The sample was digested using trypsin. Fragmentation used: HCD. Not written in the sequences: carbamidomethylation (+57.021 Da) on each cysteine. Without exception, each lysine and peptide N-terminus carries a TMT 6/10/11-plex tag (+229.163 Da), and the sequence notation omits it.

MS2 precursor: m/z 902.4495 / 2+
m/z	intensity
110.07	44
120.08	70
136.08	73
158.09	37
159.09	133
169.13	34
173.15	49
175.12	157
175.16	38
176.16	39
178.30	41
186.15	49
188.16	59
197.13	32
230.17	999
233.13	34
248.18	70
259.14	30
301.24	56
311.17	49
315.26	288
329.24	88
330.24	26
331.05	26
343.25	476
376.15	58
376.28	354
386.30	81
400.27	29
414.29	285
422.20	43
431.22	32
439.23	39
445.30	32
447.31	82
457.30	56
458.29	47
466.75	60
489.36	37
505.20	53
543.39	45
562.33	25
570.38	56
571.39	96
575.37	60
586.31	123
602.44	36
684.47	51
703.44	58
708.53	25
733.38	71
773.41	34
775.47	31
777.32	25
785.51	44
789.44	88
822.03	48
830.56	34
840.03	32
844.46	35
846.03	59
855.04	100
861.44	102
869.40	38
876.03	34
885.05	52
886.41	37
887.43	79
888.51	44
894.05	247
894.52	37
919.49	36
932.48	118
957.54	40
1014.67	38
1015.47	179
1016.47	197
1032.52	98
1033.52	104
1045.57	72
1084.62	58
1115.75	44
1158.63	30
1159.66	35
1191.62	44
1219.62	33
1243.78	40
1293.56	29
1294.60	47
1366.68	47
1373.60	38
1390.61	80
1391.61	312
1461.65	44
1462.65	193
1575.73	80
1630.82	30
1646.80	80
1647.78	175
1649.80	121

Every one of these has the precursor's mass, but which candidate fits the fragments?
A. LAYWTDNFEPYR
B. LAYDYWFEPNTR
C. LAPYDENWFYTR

Option: C; peptide: LAPYDENWFYTR.

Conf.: high, 99%
Marked peaks: immonium F 120.08 | immonium Y 136.08 | y1-NH3 158.09 | immonium W 159.09 | y1 175.12 | cleaved tag 230.17 | y2-NH3 259.14 | a1 315.26 | b1 343.25 | int(PYD) 376.15 | a2 386.30 | b2 414.29 | y3-NH3 422.20 | int(PYDE) 505.20 | b5 789.44 | y6-NH3 869.40 | y7 1015.47 | y7 iso1 1016.47 | b7 1032.52 | b7 iso1 1033.52 | y9 1293.56 | y10 1390.61 | y11 1461.65